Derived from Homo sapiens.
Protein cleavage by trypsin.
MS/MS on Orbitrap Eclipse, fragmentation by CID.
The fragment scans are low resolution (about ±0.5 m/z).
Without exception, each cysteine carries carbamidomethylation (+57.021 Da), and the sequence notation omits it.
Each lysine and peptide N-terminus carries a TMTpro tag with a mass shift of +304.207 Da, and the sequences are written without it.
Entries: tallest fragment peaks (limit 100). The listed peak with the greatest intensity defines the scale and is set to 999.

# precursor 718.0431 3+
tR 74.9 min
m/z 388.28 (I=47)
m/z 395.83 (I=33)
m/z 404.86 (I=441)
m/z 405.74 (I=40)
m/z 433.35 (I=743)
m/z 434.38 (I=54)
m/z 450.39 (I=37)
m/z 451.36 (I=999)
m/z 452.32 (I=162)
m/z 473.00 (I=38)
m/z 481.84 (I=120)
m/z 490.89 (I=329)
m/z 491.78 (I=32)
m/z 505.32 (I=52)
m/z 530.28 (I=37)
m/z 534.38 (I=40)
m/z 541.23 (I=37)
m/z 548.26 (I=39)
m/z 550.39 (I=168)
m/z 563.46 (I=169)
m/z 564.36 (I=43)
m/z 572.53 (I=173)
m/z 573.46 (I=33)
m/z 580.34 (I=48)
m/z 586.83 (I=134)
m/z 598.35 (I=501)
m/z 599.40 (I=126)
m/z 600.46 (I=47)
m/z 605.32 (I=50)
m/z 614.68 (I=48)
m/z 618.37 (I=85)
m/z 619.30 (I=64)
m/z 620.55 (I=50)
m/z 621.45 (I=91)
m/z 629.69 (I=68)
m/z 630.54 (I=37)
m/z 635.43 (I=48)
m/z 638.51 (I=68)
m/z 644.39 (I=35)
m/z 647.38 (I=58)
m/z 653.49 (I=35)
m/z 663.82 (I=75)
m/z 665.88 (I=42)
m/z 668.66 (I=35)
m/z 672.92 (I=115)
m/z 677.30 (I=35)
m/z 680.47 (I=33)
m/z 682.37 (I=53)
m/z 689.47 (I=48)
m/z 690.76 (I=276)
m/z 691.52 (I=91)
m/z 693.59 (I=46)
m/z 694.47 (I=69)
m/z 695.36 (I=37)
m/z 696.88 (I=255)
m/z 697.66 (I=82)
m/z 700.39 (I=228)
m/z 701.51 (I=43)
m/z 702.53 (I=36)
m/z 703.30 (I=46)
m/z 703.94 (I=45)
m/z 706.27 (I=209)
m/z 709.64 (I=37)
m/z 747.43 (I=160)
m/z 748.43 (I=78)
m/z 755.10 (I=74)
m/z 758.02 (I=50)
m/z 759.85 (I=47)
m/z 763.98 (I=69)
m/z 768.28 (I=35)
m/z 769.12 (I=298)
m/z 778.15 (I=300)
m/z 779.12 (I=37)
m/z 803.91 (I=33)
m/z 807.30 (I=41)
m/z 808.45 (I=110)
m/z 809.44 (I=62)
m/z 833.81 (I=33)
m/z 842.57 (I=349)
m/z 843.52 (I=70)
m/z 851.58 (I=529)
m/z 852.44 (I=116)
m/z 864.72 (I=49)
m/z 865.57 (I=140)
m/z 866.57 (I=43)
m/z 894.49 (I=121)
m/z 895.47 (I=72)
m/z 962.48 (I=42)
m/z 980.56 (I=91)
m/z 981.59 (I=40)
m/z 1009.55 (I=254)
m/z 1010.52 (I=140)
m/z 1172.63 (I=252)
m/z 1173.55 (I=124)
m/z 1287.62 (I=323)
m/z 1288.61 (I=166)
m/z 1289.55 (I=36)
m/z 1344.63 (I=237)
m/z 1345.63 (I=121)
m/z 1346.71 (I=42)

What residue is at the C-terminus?
Residue: lysine (K).

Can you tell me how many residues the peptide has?
Its length is 13 residues.

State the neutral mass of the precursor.
A neutral mass of 2151.107 Da follows from (m/z − 1.00728) × 3.

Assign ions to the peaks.
y(1) 451.36; y(2) 598.35; y(4) 808.45; y(4)++ 404.86; y(5) 865.57; y(6) 980.56; y(6)++ 490.89; y(7)++ 572.53; b(3) 618.37; b(4) 747.43; b(5) 894.49; b(6) 1009.55; b(6)++ 505.32; b(7) 1172.63; b(7)++ 586.83; b(8) 1287.62; b(9) 1344.63; b(9)++ 672.92; b(11)++ 778.15; b(12)++ 851.58; y(2)-H2O 580.34; y(6)-H2O++ 481.84; y(7)-H2O++ 563.46; b(11)-H2O++ 769.12; b(12)-H2O++ 842.57; y(1)-H2O or y(5)++ 433.35; y(1) 13C 452.32; y(2) 13C 599.40; b(4) 13C 748.43; y(4) 13C 809.44; y(5) 13C 866.57; b(5) 13C 895.47; y(6) 13C 981.59; b(6) 13C 1010.52; b(7) 13C 1173.55; b(8) 13C 1288.61; b(9) 13C 1345.63

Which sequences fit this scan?
VDVEFDYDGPLM(ox)K
Match confidence: 99%

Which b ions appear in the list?
b3, b4, b5, b6, b7, b8, b9, b11 and b12.

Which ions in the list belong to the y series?
y1, y2, y4, y5, y6 and y7.

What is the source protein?
4-aminobutyrate aminotransferase, mitochondrial (ABAT, P80404), residues 35 to 47.